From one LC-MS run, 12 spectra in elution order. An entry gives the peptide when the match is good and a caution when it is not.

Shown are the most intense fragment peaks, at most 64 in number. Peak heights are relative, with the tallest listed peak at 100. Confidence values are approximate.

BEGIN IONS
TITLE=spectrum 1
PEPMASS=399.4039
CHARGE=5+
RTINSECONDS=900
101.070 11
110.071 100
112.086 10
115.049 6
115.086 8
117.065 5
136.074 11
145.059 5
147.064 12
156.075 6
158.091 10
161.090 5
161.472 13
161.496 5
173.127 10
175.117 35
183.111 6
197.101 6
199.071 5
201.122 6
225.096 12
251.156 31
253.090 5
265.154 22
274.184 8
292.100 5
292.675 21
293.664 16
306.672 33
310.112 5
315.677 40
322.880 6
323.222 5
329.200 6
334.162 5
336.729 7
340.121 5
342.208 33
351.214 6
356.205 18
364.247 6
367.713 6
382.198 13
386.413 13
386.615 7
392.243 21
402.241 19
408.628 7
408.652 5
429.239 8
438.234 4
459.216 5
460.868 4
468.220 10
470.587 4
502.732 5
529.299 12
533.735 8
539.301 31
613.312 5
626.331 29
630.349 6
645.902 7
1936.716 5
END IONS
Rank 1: [TMTpro]-SHTVAGGGSGDHSHQVR
Reliability: 99%
Next best: none
Annotated peaks: 175.117 (y1), 274.184 (y2), 402.241 (y3), 539.301 (y4), 626.331 (y5), 382.198 (y6^2), 468.220 (y8^2), 392.243 (b1), 529.299 (b2), 265.154 (b2^2), 630.349 (b3), 315.677 (b3^2), 429.239 (b6^2), 158.091 (y1-NH3), 459.216 (y8-H2O^2), 502.732 (y9-H2O^2), 306.672 (b3-H2O^2), 356.205 (b4-H2O^2), 364.247 (a1), 115.049 (GG internal), 117.065 (GS-CO internal), 145.059 (GS internal), 173.127 (TV-CO internal), 183.111 (TV-H2O internal), 197.101 (HS-CO internal), 201.122 (TV internal), 225.096 (HS internal), 253.090 (DH internal), 310.112 (GDH internal), 340.121 (DHS internal), 101.070 (Imm-Q), 110.071 (Imm-H), 112.086 (Imm-R-NH3)

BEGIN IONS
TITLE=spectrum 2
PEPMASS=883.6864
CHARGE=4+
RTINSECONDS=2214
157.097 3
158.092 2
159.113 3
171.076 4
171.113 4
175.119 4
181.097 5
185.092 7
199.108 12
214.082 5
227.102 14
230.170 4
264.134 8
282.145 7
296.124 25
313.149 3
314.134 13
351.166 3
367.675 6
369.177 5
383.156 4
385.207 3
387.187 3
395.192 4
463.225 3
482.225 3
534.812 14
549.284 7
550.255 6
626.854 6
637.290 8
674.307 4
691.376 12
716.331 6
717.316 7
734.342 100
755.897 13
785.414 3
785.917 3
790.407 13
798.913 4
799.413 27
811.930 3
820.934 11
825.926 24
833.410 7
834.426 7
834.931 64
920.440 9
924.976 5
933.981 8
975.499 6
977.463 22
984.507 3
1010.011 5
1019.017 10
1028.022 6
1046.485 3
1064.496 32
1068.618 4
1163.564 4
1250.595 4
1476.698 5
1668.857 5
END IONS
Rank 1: [TMTpro]-EDK[TMTpro]SPSEESAPTTSPESVSGSVPSSGSSGR isolated at M+1
Reliability: 99%
Next best: none
Annotated peaks: 175.119 (y1), 463.225 (y5), 550.255 (y6), 637.290 (y7), 734.342 (y8), 367.675 (y8^2), 833.410 (y9), 920.440 (y10), 977.463 (y11), 1064.496 (y12), 1163.564 (y13), 1250.595 (y14), 1476.698 (y16), 549.284 (b2), 1068.618 (b4), 534.812 (b4^2), 626.854 (b6^2), 691.376 (b7^2), 755.897 (b8^2), 799.413 (b9^2), 1668.857 (b10), 834.931 (b10^2), 933.981 (b12^2), 984.507 (b13^2), 1028.022 (b14^2), 158.092 (y1-NH3), 716.331 (y8-H2O), 717.316 (y8-NH3), 1046.485 (y12-H2O), 790.407 (b9-H2O^2), 825.926 (b10-H2O^2), 924.976 (b12-H2O^2), 975.499 (b13-H2O^2), 1019.017 (b14-H2O^2), 157.097 (SP-CO internal), 171.113 (PT-CO internal), 181.097 (PT-H2O internal), 185.092 (SP internal), 199.108 (PT internal), 227.102 (PE internal), 296.124 (PSE-H2O internal), 314.134 (PSE internal), 387.187 (PTTS internal)

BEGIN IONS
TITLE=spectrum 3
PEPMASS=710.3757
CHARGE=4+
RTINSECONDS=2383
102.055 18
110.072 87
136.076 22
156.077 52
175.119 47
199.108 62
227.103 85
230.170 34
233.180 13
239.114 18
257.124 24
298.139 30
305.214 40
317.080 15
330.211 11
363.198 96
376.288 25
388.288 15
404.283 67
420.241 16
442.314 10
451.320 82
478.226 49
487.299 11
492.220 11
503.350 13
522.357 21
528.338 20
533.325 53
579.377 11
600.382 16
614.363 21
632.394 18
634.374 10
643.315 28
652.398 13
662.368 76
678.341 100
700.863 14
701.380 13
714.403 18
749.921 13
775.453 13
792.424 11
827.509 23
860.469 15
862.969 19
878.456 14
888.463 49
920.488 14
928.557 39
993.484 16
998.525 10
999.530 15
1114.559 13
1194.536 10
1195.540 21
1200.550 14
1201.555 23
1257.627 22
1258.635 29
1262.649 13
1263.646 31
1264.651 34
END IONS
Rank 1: [TMTpro]-VEEPEPEPEAAEGDGDK[TMTpro]K[TMTpro]
Reliability: 99%
Next best: none
Annotated peaks: 451.320 (y1), 442.314 (y2^2), 528.338 (y4^2), 614.363 (y6^2), 714.403 (y8^2), 749.921 (y9^2), 862.969 (y11^2), 404.283 (b1), 533.325 (b2), 662.368 (b3), 888.463 (b5), 1114.559 (b7), 376.288 (a1), 634.374 (a3), 860.469 (a5), 298.139 (PEA internal), 102.055 (Imm-E), 305.214 (cleaved tag)

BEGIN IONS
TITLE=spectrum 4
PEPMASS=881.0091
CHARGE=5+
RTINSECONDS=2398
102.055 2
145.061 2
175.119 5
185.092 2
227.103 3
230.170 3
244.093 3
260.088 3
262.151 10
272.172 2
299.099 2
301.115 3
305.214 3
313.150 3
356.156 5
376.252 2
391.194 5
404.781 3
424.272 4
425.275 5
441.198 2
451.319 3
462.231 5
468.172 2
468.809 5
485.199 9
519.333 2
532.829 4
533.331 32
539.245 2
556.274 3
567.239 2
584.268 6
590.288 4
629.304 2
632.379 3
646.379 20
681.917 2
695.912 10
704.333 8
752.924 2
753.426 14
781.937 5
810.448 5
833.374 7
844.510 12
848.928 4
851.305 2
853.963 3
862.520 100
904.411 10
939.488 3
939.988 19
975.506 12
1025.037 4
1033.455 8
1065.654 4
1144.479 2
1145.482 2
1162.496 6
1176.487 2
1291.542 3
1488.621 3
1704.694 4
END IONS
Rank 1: [TMTpro]-AK[TMTpro]QEPEVN[Deamidated]GGSGDAVPSGNEVSENM[Oxidation]EEEAENQAESR isolated at M+1
Reliability: 90%
Next best: none
Annotated peaks: 175.119 (y1), 262.151 (y2), 391.194 (y3), 462.231 (y4), 590.288 (y5), 704.333 (y6), 833.374 (y7), 904.411 (y8), 1033.455 (y9), 1162.496 (y10), 1291.542 (y11), 1176.487 (y21^2), 376.252 (b1), 404.781 (b2^2), 468.809 (b3^2), 1065.654 (b4), 533.331 (b4^2), 646.379 (b6^2), 695.912 (b7^2), 753.426 (b8^2), 781.937 (b9^2), 810.448 (b10^2), 853.963 (b11^2), 939.988 (b13^2), 975.506 (b14^2), 1025.037 (b15^2), 1144.479 (y10-H2O), 1488.621 (y13-CH4SO), 1704.694 (y15-CH4SO), 145.061 (GS internal), 185.092 (PS internal), 227.103 (EP internal), 244.093 (NE internal), 260.088 (SGD internal), 301.115 (GNE internal), 356.156 (PSGN internal), 441.198 (PEVN[Deamidated] internal), 485.199 (PSGNE internal), 584.268 (PSGNEV internal), 102.055 (Imm-E), 305.214 (cleaved tag), 1145.482 (y10-H2O 13C)

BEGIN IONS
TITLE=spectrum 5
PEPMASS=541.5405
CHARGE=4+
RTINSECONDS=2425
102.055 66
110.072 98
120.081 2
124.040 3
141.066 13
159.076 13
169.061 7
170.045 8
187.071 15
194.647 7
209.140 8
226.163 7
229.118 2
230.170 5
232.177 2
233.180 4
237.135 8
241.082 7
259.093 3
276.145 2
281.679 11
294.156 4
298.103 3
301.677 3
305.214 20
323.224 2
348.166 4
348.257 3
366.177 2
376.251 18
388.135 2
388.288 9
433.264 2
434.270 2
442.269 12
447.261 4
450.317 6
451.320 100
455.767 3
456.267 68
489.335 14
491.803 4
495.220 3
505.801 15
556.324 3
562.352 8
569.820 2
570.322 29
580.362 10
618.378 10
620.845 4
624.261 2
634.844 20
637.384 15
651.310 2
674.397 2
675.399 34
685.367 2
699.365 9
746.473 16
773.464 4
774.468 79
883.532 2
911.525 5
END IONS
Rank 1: [TMTpro]-ALEGVHVEEEEGEK[TMTpro]
Reliability: 99%
Next best: none
Annotated peaks: 451.320 (y1), 226.163 (y1^2), 580.362 (y2), 637.384 (y3), 376.251 (b1), 489.335 (b2), 618.378 (b3), 675.399 (b4), 774.468 (b5), 911.525 (b6), 456.267 (b6^2), 505.801 (b7^2), 570.322 (b8^2), 634.844 (b9^2), 699.365 (b10^2), 562.352 (y2-H2O), 281.679 (y2-H2O^2), 447.261 (b6-H2O^2), 348.257 (a1), 746.473 (a5), 883.532 (a6), 159.076 (EG-CO internal), 169.061 (EG-H2O internal), 187.071 (EG internal), 209.140 (VH-CO internal), 229.118 (VE internal), 237.135 (VH internal), 241.082 (EE-H2O internal), 259.093 (EE internal), 294.156 (GVH internal), 348.166 (HVE-H2O internal), 366.177 (HVE internal), 388.135 (EEE internal), 495.220 (HVEE internal), 102.055 (Imm-E), 110.072 (Imm-H), 305.214 (cleaved tag)

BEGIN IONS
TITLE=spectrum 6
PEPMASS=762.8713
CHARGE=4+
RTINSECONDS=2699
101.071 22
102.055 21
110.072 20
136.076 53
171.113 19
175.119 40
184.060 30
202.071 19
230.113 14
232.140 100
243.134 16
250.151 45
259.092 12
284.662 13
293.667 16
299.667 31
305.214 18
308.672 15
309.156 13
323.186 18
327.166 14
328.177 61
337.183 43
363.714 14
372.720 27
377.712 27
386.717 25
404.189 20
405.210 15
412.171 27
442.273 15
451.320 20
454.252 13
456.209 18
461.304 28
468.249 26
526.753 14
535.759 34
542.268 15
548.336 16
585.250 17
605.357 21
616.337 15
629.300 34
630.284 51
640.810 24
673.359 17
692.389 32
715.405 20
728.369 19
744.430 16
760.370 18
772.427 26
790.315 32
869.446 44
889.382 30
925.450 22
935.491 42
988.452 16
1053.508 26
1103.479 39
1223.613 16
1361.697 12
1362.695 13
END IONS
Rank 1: [TMTpro]-H[Carbamidomethyl]SSVYPTQEELEAVQNM[Oxidation]VSHTER
Reliability: 65%
Next best: none
Annotated peaks: 175.119 (y1), 405.210 (y3), 542.268 (y4), 629.300 (y5), 728.369 (y6), 250.151 (b1^2), 293.667 (b2^2), 673.359 (b3), 337.183 (b3^2), 772.427 (b4), 386.717 (b4^2), 935.491 (b5), 468.249 (b5^2), 760.370 (b10^2), 925.450 (y8-CH4SO), 1053.508 (y9-CH4SO), 1223.613 (y11-CH4SO), 284.662 (b2-H2O^2), 328.177 (b3-H2O^2), 377.712 (b4-H2O^2), 744.430 (a4), 309.156 (PTQ-H2O internal), 327.166 (PTQ internal), 456.209 (PTQE internal), 585.250 (PTQEE internal), 101.071 (Imm-Q), 102.055 (Imm-E), 110.072 (Imm-H), 136.076 (Imm-Y), 305.214 (cleaved tag)

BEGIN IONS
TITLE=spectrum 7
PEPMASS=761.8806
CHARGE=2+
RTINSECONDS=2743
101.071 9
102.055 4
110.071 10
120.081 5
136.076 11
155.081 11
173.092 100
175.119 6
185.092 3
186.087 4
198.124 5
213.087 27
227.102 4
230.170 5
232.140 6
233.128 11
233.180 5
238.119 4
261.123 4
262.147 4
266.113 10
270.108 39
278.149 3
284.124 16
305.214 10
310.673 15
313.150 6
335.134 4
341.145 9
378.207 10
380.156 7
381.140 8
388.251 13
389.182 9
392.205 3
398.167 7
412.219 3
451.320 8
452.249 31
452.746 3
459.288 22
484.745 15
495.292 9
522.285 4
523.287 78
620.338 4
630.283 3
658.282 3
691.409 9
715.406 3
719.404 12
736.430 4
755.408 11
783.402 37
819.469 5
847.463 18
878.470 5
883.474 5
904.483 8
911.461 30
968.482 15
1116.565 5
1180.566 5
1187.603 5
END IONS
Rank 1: [TMTpro]-M[Oxidation]APYQGPDAVPG
Reliability: 99%
Next best: none
Annotated peaks: 173.092 (y2), 452.249 (b1), 523.287 (b2), 620.338 (b3), 783.402 (b4), 911.461 (b5), 968.482 (b6), 1180.566 (b8), 155.081 (y2-H2O), 459.288 (b2-CH4SO), 719.404 (b4-CH4SO), 847.463 (b5-CH4SO), 904.483 (b6-CH4SO), 1116.565 (b8-CH4SO), 1187.603 (b9-CH4SO), 495.292 (a2), 755.408 (a4), 185.092 (PD-CO internal), 186.087 (QG internal), 213.087 (PD internal), 233.128 (PY-CO internal), 261.123 (PY internal), 270.108 (GPD internal), 284.124 (PDA internal), 341.145 (GPDA internal), 389.182 (PYQ internal), 398.167 (QGPD internal), 658.282 (PYQGPD internal), 101.071 (Imm-Q), 136.076 (Imm-Y), 305.214 (cleaved tag)

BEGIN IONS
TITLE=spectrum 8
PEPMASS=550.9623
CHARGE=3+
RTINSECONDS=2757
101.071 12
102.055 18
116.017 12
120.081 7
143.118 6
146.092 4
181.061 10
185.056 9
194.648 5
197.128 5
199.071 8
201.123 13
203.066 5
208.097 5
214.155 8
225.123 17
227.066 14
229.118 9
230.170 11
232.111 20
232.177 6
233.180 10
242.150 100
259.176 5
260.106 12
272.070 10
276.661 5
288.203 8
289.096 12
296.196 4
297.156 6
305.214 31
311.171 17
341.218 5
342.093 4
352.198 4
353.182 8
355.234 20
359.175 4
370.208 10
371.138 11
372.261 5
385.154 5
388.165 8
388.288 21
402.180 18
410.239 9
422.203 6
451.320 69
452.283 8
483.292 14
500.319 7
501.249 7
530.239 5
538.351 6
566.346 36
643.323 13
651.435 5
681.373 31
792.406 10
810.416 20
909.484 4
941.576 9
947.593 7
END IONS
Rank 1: LQIQC[Carbamidomethyl]VVEDDK[TMTpro]
Reliability: 99%
Next best: none
Annotated peaks: 451.320 (y1), 566.346 (y2), 681.373 (y3), 810.416 (y4), 909.484 (y5), 242.150 (b2), 355.234 (b3), 483.292 (b4), 643.323 (b5), 792.406 (y4-H2O), 225.123 (b2-NH3), 214.155 (a2), 201.123 (VE-CO internal), 229.118 (VE internal), 232.111 (C[Carbamidomethyl]V-CO internal), 260.106 (C[Carbamidomethyl]V internal), 289.096 (QC[Carbamidomethyl] internal), 359.175 (C[Carbamidomethyl]VV internal), 370.208 (QIQ internal), 388.165 (QC[Carbamidomethyl]V internal), 402.180 (IQC[Carbamidomethyl] internal), 501.249 (IQC[Carbamidomethyl]V internal), 530.239 (QIQC[Carbamidomethyl] internal), 101.071 (Imm-Q), 102.055 (Imm-E), 305.214 (cleaved tag)

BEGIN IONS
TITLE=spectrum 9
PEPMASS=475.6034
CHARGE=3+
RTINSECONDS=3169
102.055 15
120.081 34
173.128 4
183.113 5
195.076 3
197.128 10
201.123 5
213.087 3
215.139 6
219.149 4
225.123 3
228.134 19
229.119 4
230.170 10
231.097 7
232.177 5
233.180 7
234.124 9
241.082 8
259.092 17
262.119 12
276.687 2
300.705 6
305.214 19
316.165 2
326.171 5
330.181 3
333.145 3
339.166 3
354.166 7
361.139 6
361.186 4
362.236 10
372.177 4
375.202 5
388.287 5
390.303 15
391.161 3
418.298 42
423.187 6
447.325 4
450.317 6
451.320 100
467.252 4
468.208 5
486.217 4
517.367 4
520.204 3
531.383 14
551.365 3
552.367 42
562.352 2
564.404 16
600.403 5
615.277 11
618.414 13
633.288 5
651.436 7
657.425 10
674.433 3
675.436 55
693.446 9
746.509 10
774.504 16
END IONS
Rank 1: EEINFVEIK[TMTpro]
Reliability: 99%
Next best: none
Annotated peaks: 451.320 (y1), 564.404 (y2), 693.446 (y3), 259.092 (b2), 372.177 (b3), 486.217 (b4), 633.288 (b5), 675.436 (y3-H2O), 774.504 (y4-H2O), 241.082 (b2-H2O), 354.166 (b3-H2O), 468.208 (b4-H2O), 615.277 (b5-H2O), 102.055 (a1), 231.097 (a2), 201.123 (VE-CO internal), 228.134 (IN internal), 229.119 (VE internal), 234.124 (NF-CO internal), 262.119 (NF internal), 361.186 (NFV internal), 375.202 (INF internal), 120.081 (Imm-F), 305.214 (cleaved tag)

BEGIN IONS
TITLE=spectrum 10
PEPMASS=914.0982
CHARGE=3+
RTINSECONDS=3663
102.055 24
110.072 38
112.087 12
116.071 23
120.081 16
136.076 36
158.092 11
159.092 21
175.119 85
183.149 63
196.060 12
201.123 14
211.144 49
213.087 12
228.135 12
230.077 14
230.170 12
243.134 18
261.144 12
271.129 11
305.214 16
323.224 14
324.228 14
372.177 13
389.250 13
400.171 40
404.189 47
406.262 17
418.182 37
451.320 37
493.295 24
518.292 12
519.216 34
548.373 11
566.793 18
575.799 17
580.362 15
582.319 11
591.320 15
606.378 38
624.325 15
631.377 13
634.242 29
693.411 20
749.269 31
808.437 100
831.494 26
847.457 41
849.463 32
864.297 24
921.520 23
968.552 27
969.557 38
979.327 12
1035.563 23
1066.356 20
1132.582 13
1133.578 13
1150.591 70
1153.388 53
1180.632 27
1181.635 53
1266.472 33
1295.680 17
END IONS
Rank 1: [TMTpro]-TSLSDLNDPIILSSDDDDDNDR isolated at M+1
Reliability: 99%
Next best: none
Annotated peaks: 175.119 (y1), 404.189 (y3), 519.216 (y4), 634.242 (y5), 749.269 (y6), 864.297 (y7), 979.327 (y8), 1066.356 (y9), 1153.388 (y10), 1266.472 (y11), 406.262 (b1), 493.295 (b2), 606.378 (b3), 693.411 (b4), 808.437 (b5), 921.520 (b6), 1035.563 (b7), 1150.591 (b8), 158.092 (y1-NH3), 1132.582 (b8-H2O), 183.149 (PI-CO internal), 201.123 (SL internal), 211.144 (PI internal), 213.087 (DP internal), 228.135 (LN internal), 230.077 (ND internal), 324.228 (PII internal), 112.087 (Imm-R-NH3), 305.214 (cleaved tag), 1133.578 (b8-H2O 13C)

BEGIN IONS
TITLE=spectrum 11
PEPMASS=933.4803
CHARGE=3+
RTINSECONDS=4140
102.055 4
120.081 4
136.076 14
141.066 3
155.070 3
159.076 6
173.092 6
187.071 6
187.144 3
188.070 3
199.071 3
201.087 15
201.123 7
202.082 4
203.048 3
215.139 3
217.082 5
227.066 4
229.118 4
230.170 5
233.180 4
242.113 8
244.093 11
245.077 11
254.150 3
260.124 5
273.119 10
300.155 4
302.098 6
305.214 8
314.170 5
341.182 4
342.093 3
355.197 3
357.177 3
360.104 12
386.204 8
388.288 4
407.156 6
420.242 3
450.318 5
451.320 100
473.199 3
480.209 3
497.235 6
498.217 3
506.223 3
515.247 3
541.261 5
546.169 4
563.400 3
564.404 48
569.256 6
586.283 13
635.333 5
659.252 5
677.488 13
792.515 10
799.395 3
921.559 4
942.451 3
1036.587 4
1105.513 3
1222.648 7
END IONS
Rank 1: AEISNAIDQYVTGTIGEDEDLIK[TMTpro]
Reliability: 99%
Next best: none
Annotated peaks: 451.320 (y1), 564.404 (y2), 677.488 (y3), 792.515 (y4), 921.559 (y5), 1036.587 (y6), 1222.648 (y8), 201.087 (b2), 314.170 (b3), 515.247 (b5), 586.283 (b6), 942.451 (b9), 1105.513 (b10), 497.235 (b5-H2O), 498.217 (b5-NH3), 569.256 (b6-NH3), 173.092 (a2), 141.066 (TG-H2O internal), 159.076 (TG internal), 187.071 (GE internal), 187.144 (TI-CO internal), 201.123 (IS internal), 202.082 (SN internal), 215.139 (TI internal), 217.082 (ED-CO internal), 227.066 (ED-H2O internal), 229.118 (ID internal), 242.113 (TGT-H2O internal), 244.093 (DQ internal), 245.077 (ED internal), 260.124 (TGT internal), 273.119 (SNA internal), 300.155 (AID internal), 302.098 (GED internal), 342.093 (DED-H2O internal), 357.177 (IDQ internal), 360.104 (DED internal), 386.204 (ISNA internal), 407.156 (DQY internal), 506.223 (DQYV internal), 102.055 (Imm-E), 136.076 (Imm-Y), 305.214 (cleaved tag)

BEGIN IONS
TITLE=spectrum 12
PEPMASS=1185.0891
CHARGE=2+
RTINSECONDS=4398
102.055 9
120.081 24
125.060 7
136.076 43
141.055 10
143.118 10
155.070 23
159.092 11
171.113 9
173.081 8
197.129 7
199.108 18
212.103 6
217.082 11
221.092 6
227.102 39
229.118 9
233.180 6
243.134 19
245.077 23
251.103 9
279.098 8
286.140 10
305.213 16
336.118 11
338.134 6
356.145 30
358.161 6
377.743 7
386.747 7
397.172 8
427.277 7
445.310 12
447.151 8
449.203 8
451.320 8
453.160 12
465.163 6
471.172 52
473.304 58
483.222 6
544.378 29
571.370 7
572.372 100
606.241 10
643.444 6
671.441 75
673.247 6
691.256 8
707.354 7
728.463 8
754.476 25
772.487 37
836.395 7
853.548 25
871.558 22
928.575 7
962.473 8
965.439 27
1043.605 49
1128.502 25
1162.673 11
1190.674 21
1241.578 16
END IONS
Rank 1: [TMTpro]-PAVVTVGDFPEEDYGLDEI
Reliability: 90%
Next best: none
Annotated peaks: 473.304 (b2), 572.372 (b3), 671.441 (b4), 772.487 (b5), 871.558 (b6), 928.575 (b7), 1043.605 (b8), 1190.674 (b9), 243.134 (y2-H2O), 358.161 (y3-H2O), 754.476 (b5-H2O), 853.548 (b6-H2O), 445.310 (a2), 544.378 (a3), 643.444 (a4), 1162.673 (a9), 143.118 (AV-CO internal), 171.113 (AV internal), 199.108 (PE-CO internal), 217.082 (ED-CO internal), 221.092 (YG internal), 227.102 (PE internal), 229.118 (LD internal), 245.077 (ED internal), 251.103 (DY-CO internal), 279.098 (DY internal), 286.140 (GLD internal), 336.118 (DYG internal), 338.134 (PEE-H2O internal), 356.145 (PEE internal), 449.203 (DYGL internal), 465.163 (EDYG internal), 471.172 (PEED internal), 691.256 (PEEDYG internal), 102.055 (Imm-E), 120.081 (Imm-F), 136.076 (Imm-Y), 305.213 (cleaved tag)

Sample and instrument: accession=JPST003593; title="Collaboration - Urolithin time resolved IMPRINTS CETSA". Sample from Homo sapiens. The protease used was trypsin. For these measurements the instrument was Q Exactive and fragmentation was done by HCD.